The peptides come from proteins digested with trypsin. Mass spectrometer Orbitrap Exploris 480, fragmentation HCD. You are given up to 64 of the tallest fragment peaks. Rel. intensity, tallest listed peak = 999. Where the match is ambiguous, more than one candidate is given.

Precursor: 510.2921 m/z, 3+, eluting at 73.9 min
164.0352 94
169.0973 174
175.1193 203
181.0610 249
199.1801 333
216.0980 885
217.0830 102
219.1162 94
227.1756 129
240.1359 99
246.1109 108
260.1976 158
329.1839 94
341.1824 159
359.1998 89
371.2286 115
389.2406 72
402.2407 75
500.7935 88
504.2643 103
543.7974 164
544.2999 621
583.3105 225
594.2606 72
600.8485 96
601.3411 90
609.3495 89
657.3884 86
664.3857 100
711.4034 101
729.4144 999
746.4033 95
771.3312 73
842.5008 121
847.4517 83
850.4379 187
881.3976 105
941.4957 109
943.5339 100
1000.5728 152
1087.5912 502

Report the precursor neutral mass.
Neutral mass: 1527.854 Da; formula: (m/z − 1.00728) × 3.

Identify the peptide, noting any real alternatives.
1. SQLLSGTLPKDELK (99%)

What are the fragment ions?
199.18 is internal-LL-28; 216.10 is b2; 227.18 is internal-LL; 246.11 is internal-SGT; 260.20 is y2; 329.18 is b3; 341.18 is internal-PKD; 371.23 is y3-18; 389.24 is y3; 500.79 is y9^2; 504.26 is y4; 544.30 is y10^2; 583.31 is internal-PKDEL; 600.85 is y11^2; 657.39 is y12^2; 711.40 is y6-18; 729.41 is y6; 842.50 is y7; 943.53 is y8; 1000.57 is y9; 1087.59 is y10